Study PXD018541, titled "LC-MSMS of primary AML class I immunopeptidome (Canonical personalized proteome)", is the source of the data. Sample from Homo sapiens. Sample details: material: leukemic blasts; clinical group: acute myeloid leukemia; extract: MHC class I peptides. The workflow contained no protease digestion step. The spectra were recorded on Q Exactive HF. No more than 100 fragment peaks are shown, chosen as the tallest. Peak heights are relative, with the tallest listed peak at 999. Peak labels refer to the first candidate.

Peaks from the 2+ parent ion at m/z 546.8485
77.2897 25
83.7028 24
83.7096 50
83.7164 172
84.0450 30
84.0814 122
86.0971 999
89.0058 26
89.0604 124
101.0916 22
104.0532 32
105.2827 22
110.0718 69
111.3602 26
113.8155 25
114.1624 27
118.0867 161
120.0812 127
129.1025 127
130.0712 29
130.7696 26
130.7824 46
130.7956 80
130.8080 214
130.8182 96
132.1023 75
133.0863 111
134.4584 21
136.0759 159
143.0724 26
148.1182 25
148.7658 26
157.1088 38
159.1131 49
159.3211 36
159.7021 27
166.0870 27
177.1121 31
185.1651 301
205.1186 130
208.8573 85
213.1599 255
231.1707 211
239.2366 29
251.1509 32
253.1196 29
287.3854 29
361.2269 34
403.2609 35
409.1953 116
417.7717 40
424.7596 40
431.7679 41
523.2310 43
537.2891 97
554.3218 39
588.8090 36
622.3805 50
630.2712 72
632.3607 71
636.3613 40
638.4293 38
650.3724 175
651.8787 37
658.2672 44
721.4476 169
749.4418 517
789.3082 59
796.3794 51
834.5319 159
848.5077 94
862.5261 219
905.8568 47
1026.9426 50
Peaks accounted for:
132.10  y1 +L
231.17  y2 +V
409.20  b3 +RHD
537.29  b4 +K
650.37  b5 +I
749.44  b6 +V
862.53  b7 +I
431.77  b7++
213.16  y2-H2O
632.36  b5-H2O
622.38  a5
721.45  a6
834.53  a7
84.08  imm(K-NH3)
86.10  imm(L/I)
110.07  imm(H)
ID: RHDKIVIVL
Conf.: near certain, 99%
Theoretical neutral mass: 1091.6815 Da
Precursor mass error: +0.9 ppm
Share of listed intensity explained: 49%
Backbone bonds with an ion: 6 of 8
Source protein: WD repeat domain phosphoinositide-interacting protein 4 (WDR45, Q9Y484)
Protein's organism: Homo sapiens
Neutral mass: 1091.682 Da
Order not shown by the fragments: R1-D3